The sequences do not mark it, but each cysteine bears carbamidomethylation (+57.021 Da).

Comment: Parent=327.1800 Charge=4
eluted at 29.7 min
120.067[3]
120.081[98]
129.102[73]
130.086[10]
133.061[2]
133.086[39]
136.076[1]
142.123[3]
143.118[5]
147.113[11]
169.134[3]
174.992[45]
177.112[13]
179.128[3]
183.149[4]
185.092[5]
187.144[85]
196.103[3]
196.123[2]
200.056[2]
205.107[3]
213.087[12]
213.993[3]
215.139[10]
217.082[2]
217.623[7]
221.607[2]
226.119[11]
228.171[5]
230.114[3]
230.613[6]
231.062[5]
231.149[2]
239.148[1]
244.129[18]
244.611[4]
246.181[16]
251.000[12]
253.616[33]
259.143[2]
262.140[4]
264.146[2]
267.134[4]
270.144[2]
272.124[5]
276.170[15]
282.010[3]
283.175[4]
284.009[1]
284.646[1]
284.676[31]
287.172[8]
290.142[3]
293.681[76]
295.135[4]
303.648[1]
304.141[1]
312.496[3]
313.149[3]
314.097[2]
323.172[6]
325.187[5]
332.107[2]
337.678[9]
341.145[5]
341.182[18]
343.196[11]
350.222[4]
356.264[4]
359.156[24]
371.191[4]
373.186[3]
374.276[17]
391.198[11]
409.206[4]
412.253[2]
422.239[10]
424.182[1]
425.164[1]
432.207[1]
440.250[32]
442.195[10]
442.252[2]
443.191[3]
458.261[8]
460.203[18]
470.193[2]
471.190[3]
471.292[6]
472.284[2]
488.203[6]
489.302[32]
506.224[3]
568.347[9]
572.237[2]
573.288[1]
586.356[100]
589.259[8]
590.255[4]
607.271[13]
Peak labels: immonium F = 120.08; y1-H2O = 129.10; y1-NH3 = 130.09; y1 = 147.11; y3-NH3(2+) = 179.13; internal PD-CO = 185.09; internal TI-CO = 187.14; b3(2+) = 196.10; y5(3+) = 196.12; internal PD = 213.09; internal TI = 215.14; internal N[Deamidated]T = 217.08; y2-H2O = 228.17; internal DN[Deamidated] = 231.06; internal KD = 244.13; b4-H2O(2+) = 244.61; y2 = 246.18; b4(2+) = 253.62; b2-NH3 = 259.14; b2 = 276.17; y5-H2O(2+) = 284.68; y5(2+) = 293.68; b5-H2O(2+) = 295.14; b5(2+) = 304.14; internal DN[Deamidated]T-H2O = 314.10; internal DN[Deamidated]T = 332.11; internal PDK = 341.18; internal DKV = 343.20; y6(2+) = 350.22; y3-H2O = 356.26; internal KDN[Deamidated] = 359.16; b3-H2O = 373.19; y3 = 374.28; b3 = 391.20; b7(2+) = 409.21; internal PDKV = 440.25; y8(2+) = 458.26; internal KDN[Deamidated]T = 460.20; y4-H2O = 471.29; y4 = 489.30; b4 = 506.22; y5-H2O = 568.35; y5 = 586.36; b5-H2O = 589.26; b5 = 607.27
Best hit: FKDN[Deamidated]TIPDKVK - fairly confident
Formula: C59H96N14O19; Precursor mass error: -5.1 ppm; Share of listed intensity explained: 75%; Species: Homo sapiens; Measured neutral mass: 1304.691 Da; Order taken from the database: F1-K2

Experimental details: Species of origin: Homo sapiens. Cleavage enzyme: trypsin. The fragmentation method was HCD.